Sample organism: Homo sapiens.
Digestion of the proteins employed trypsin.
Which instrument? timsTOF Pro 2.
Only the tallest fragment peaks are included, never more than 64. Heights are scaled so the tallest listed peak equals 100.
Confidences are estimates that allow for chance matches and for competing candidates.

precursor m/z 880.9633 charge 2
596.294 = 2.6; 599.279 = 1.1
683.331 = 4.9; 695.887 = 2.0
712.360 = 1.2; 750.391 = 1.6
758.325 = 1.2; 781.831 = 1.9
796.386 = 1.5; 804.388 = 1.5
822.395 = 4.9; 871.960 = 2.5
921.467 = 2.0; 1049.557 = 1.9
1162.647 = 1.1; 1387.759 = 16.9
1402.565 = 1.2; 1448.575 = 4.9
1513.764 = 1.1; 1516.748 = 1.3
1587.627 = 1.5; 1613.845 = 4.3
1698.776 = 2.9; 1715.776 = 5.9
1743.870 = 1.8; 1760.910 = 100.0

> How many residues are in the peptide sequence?
Peptide length = 16 residues.

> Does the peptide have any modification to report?
No reportable modification.

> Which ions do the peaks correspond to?
596.29 → y5
822.40 → y7
921.47 → y8
1049.56 → y9
1162.65 → y10
1387.76 → y13
1613.85 → y15
599.28 → b6
712.36 → b7
1513.76 → b14
804.39 → y7-H2O
750.39 → y14-NH3^2
871.96 → prec-H2O^2
1760.91 → prec

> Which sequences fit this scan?
FPEPGAIKVPEQGYTK (99%)

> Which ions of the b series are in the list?
b6, b7 and b14.

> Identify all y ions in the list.
y5, y7, y8, y9, y10, y13 and y15.